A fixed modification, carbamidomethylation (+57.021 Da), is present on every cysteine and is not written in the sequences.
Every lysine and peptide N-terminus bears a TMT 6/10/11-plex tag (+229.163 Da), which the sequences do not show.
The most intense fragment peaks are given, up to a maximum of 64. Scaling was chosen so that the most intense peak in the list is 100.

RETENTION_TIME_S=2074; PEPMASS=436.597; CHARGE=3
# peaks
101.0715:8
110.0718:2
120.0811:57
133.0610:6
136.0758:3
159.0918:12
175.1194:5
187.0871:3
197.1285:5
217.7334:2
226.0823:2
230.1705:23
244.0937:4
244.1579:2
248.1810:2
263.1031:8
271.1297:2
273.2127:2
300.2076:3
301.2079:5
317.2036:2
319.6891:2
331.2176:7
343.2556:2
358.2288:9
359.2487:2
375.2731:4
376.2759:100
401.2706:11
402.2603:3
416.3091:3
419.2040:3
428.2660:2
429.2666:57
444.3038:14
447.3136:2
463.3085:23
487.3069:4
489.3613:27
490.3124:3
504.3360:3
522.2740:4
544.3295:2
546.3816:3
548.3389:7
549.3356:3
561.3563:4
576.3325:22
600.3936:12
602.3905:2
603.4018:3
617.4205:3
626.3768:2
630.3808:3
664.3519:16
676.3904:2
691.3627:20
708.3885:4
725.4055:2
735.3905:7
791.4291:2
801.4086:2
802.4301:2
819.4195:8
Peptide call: AGAFDQLK
Match probability: 99%
Could also be: none
Modified residues: only the fixed ones; Matched intensity: 68%; Source protein: Signal recognition particle subunit SRP54 (Srp54, Q6AYB5); Location: 142-149; Neutral mass: 1306.769 Da; Stretches of unproven order: none
Assigned peaks:
m/z 376.28: y1
m/z 489.36: y2
m/z 617.42: y3
m/z 301.21: b1
m/z 358.23: b2
m/z 429.27: b3
m/z 576.33: b4
m/z 691.36: b5
m/z 819.42: b6
m/z 359.25: y1-NH3
m/z 600.39: y3-NH3
m/z 801.41: b6-H2O
m/z 273.21: a1
m/z 401.27: a3
m/z 548.34: a4
m/z 791.43: a6
m/z 244.09: internal DQ
m/z 263.10: internal FD
m/z 101.07: Q immonium
m/z 120.08: F immonium
m/z 230.17: intact tag

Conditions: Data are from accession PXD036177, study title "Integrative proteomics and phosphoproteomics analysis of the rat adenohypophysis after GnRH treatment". The origin of the sample is Rattus norvegicus. Sample details: material: adenohypophysis; multiplexed conditions: negative control and GnRH (gonadorelin) treated. The proteins were cleaved with trypsin. Tandem mass spectra were obtained on Q Exactive HF by means of HCD fragmentation.